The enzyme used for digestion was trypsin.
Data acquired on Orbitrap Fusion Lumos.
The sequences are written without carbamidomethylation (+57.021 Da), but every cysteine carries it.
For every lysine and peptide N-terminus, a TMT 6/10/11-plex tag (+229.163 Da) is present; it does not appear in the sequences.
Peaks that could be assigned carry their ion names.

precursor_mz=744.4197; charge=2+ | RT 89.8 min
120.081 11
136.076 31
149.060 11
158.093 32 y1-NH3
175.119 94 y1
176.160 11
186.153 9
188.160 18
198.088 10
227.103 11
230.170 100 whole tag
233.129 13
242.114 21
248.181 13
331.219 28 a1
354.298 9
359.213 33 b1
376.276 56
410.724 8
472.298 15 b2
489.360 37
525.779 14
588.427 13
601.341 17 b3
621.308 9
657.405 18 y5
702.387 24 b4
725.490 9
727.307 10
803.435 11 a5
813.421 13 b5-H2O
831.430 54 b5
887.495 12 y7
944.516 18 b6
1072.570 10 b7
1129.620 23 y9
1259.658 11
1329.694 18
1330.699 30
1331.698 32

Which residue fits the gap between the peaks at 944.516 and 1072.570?
The residue mass of glutamine (Q) is 128.059, which matches the gap of 128.054.

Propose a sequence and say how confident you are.
ELETEIQQLR (99%)

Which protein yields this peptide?
Protein diaphanous homolog 2 (Diaph2, O70566), residues 526 to 535.

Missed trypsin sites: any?
No site was missed.